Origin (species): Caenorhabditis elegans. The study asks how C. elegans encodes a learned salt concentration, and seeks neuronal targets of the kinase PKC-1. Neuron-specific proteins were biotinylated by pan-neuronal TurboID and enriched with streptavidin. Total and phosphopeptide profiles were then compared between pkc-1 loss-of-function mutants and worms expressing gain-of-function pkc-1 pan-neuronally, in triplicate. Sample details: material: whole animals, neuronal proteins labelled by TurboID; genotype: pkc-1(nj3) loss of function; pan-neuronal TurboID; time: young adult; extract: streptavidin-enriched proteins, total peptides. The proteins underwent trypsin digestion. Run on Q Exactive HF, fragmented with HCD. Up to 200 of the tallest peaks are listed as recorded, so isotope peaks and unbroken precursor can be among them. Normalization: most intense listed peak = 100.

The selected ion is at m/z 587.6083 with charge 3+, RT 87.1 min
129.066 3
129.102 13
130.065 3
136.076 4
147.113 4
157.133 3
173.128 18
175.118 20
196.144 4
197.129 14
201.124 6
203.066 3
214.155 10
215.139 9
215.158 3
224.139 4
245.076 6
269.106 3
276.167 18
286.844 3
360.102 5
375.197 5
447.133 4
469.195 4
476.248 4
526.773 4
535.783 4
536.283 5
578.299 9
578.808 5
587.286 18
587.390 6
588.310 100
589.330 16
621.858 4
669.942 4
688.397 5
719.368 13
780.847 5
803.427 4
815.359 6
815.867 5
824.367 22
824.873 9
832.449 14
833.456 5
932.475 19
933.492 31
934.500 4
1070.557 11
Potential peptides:
* LSDEDMHTLNSIETR [99%]
Modified residues: none; Share of listed intensity explained: 49%; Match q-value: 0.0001; Protein: NADP-dependent oxidoreductase domain-containing protein (exc-15, Q22352); Protein positions: 286-300; Species: Caenorhabditis elegans
Ion assignments: a2 at 173.128 | y1 at 175.118 | internal-TL-H2O at 197.129 | b2 at 201.124 | internal-SD at 203.066 | internal-TL at 215.139 | internal-DE at 245.076 | internal-MH at 269.106 | y2 at 276.167 | internal-DED at 360.102 | internal-SDED at 447.133 | y9-H2O 2+ at 526.773 | y9 2+ at 535.783 | y9 2+ isotope at 536.283 | y6 at 719.368 | y13 2+ at 780.847 | y14-H2O 2+ at 815.359 | y14-H2O 2+ isotope at 815.867 | y14 2+ at 824.367 | y14 2+ isotope at 824.873 | y7 at 832.449 | y7 isotope at 833.456 | y8 at 933.492 | y8 isotope at 934.500 | y9 at 1070.557